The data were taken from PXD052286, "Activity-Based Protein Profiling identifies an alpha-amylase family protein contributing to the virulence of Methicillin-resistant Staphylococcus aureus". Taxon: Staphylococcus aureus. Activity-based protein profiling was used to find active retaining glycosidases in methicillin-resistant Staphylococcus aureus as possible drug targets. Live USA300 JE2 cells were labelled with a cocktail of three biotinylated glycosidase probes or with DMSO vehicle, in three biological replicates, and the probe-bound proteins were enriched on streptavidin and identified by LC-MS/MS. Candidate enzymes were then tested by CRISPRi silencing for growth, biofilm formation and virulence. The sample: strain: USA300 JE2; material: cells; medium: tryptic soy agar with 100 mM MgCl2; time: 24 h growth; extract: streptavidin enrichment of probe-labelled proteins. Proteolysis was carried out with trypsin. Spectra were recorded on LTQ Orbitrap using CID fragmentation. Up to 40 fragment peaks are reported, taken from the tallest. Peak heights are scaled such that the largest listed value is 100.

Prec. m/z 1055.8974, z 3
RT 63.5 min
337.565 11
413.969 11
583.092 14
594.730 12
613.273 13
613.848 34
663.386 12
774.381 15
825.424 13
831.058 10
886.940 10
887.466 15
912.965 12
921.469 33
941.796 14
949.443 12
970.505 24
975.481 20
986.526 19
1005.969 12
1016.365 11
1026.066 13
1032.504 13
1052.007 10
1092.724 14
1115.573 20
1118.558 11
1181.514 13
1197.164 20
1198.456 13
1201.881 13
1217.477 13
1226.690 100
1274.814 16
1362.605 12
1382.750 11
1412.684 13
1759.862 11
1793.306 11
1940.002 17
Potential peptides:
1. FGNDIAGVIVEPVAGNMGVVPPIEGFLQGLR [60%]
Precursor neutral mass: 3164.670 Da
Ions assigned: y11^2 at 613.848, y12^2 at 663.386, b8 at 774.381, b9 at 887.466, b10 at 986.526, y20^2 at 1026.066, b11 at 1115.573, y11 at 1226.690, b14 at 1382.750, b20 at 1940.002